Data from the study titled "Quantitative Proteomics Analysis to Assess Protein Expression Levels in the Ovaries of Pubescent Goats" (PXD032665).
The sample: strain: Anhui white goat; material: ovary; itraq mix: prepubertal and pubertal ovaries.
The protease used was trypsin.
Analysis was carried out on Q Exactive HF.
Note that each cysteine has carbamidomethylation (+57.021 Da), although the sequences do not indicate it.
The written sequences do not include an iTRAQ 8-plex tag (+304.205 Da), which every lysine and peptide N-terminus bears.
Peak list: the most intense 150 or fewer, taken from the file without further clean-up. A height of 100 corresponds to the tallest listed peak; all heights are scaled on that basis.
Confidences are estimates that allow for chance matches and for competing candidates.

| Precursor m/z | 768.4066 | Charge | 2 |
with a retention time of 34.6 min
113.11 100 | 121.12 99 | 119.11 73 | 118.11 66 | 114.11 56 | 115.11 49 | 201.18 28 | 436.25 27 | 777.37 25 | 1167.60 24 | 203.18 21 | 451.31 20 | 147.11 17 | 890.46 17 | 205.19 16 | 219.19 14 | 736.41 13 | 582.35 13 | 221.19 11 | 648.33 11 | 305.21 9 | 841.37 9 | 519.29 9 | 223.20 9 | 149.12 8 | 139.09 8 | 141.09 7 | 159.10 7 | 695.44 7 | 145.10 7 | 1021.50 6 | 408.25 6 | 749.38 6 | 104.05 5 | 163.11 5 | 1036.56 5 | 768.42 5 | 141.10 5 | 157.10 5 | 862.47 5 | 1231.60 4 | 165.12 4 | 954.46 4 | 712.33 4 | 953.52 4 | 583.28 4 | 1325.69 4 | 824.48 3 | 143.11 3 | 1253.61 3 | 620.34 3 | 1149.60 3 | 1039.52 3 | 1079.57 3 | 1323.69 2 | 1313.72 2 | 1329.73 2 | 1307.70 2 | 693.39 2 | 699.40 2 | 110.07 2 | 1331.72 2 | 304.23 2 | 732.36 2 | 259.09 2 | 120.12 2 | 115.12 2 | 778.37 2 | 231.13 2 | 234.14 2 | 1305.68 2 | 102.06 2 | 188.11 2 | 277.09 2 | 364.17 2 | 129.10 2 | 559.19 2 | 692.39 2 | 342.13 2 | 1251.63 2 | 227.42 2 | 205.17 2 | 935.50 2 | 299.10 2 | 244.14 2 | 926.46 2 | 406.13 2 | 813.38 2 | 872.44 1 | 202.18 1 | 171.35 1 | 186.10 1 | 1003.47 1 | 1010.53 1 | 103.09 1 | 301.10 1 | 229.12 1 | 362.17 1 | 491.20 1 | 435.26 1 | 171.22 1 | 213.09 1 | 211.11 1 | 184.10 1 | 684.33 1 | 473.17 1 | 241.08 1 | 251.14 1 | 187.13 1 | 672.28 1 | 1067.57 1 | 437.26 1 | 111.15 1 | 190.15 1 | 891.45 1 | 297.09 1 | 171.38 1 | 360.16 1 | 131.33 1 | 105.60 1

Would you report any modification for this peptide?
Yes, record oxidation on M2.

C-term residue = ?
It is lysine (K).

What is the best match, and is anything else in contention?
#1 MM(ox)EEIMK	0.99

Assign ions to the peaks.
| m/z | ion |
|---|---|
| 102.06 | immonium E |
| 104.05 | immonium M |
| 113.11 | reporter ion |
| 114.11 | reporter ion |
| 115.11 | reporter ion |
| 115.12 | reporter ion |
| 118.11 | reporter ion |
| 119.11 | reporter ion |
| 120.12 | reporter ion |
| 121.12 | reporter ion |
| 305.21 | cleaved tag |
| 408.25 | a1 |
| 436.25 | b1 |
| 437.26 | b1 isotope |
| 451.31 | y1 |
| 519.29 | b2-CH4SO |
| 582.35 | y2 |
| 583.28 | b2 |
| 648.33 | b3-CH4SO |
| 684.33 | a3 |
| 695.44 | y3 |
| 712.33 | b3 |
| 736.41 | prec-CH4SO++ |
| 777.37 | b4-CH4SO |
| 824.48 | y4 |
| 841.37 | b4 |
| 890.46 | b5-CH4SO |
| 926.46 | a5 |
| 953.52 | y5 |
| 954.46 | b5 |
| 1021.50 | b6-CH4SO |
| 1036.56 | y6-CH4SO |